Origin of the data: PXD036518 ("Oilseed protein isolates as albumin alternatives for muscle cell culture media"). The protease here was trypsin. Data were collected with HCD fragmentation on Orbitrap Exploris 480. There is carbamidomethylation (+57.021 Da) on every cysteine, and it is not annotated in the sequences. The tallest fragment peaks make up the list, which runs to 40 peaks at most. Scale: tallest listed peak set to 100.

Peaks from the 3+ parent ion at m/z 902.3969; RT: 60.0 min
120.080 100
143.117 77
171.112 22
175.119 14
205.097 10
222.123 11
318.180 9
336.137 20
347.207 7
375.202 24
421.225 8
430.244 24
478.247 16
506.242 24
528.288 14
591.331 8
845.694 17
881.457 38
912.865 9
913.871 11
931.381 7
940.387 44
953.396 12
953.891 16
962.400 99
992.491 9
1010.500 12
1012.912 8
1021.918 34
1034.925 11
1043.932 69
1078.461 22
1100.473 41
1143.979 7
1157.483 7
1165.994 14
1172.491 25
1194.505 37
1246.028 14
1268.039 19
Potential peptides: {"GIFGMIYPGCPSTFEEPQQPQQR with a calcium ion in place of two protons (+37.947 Da) (unlocalised)": "90%"}
Protein: Glycinin G1 (GY1, P04776) | Residues: 98-120 | Taxon: Glycine max
Labelled peaks: 175.119 y1+, 528.288 y4+, 881.457 y7+, 1010.500 y8+, 913.871 y15++, 962.400 y16++, 1043.932 y17++, 1100.473 y18++, 1165.994 y19++, 1194.505 y20++, 1268.039 y21++, 845.694 y21+++, 171.112 b2+, 318.180 b3+, 375.202 b4+, 506.242 b5+, 992.491 y8-H2O+, 953.396 y16-H2O++, 953.891 y16-NH3++, 1034.925 y17-H2O++, 1157.483 y19-NH3++, 143.117 a2+, 347.207 a4+, 478.247 a5+, 205.097 internal FG, 336.137 internal FGM, 120.080 immonium F